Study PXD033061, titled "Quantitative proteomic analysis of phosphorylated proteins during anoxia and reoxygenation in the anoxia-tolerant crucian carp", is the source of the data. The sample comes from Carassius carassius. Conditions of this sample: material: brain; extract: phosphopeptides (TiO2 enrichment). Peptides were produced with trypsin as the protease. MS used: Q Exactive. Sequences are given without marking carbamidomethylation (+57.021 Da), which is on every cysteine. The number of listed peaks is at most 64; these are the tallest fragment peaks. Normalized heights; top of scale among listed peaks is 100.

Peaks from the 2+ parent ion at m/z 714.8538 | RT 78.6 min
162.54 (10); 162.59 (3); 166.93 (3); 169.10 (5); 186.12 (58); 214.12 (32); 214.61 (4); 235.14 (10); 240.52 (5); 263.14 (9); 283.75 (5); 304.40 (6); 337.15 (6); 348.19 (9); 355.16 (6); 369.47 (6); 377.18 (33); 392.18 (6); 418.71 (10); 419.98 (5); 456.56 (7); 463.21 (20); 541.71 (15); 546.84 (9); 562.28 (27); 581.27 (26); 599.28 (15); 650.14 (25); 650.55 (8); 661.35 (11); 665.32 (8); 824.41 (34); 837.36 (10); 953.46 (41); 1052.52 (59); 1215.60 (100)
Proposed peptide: NVYVEYVVDNSK
Probability correct: 99%
Modified residues: none | Chemical formula: C64H97N15O22 | Precursor error: -0.1 ppm | Bonds covered: 8 of 11 | Stretches of unproven order: N1-V2, N10-K12
Labelled peaks: a2 186.12, b2 214.12, internal-VY-CO 235.14, internal-VY 263.14, y3 348.19, b3 377.18, internal-YVE 392.18, y4 463.21, y5 562.28, y10-H2O 2+ 599.28, y6 661.35, y7 824.41, y8 953.46, y9 1052.52, y10 1215.60